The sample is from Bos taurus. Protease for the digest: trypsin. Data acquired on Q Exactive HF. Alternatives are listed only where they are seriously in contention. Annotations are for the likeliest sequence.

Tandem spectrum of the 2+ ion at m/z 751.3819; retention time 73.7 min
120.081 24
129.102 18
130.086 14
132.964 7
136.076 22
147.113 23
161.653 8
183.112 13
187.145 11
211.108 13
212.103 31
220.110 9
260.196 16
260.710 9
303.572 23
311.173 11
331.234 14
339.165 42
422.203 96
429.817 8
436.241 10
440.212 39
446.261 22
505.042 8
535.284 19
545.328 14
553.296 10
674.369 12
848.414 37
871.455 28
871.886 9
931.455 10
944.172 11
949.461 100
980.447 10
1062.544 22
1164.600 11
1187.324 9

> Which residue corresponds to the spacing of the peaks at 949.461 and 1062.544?
The observed gap, 113.083, agrees with the residue mass of leucine or isoleucine (L/I), 113.084.

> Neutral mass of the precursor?
1500.749 Da, i.e. (m/z − 1.00728) × 2.

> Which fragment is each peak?
147.113 y1+, 260.196 y2+, 331.234 y3+, 446.261 y4+, 545.328 y5+, 674.369 y6+, 848.414 y7+, 949.461 y8+, 1062.544 y9+, 211.108 b2+, 339.165 b3+, 440.212 b4+, 553.296 b5+, 129.102 y1-H2O+, 130.086 y1-NH3+, 931.455 y8-H2O+, 422.203 b4-H2O+, 535.284 b5-H2O+, 183.112 a2+, 311.173 a3+

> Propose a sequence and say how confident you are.
[-17.0265]-QVQTLTC[+71.0371]EVDALK, 99%